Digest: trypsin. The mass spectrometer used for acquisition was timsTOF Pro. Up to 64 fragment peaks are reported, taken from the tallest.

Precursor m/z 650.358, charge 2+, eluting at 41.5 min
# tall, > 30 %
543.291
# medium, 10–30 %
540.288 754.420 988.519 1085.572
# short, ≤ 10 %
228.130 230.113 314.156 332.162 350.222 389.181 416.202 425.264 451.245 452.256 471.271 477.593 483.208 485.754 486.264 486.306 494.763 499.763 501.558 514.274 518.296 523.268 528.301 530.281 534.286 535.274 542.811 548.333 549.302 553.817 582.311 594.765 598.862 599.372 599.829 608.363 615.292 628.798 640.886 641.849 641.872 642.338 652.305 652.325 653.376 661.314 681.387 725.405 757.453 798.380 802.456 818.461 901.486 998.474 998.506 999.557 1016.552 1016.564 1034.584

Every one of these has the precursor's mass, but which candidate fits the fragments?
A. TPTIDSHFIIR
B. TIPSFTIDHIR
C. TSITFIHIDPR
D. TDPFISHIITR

B (TIPSFTIDHIR). Matching the b and y ions to the spectrum gives 2 for A, 11 for B, 1 for C and 3 for D.

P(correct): 0.99
Assignments: 425.264 y3, 540.288 y4, 653.376 y5, 754.420 y6, 901.486 y7, 451.245 y7++, 988.519 y8, 494.763 y8++, 1085.572 y9, 543.291 y9++, 599.829 y10++, 523.268 y4-NH3, 485.754 y8-H2O++, 534.286 y9-H2O++, 641.849 parent-NH3++, 332.162 internal-PSF, 661.314 internal-PSFTID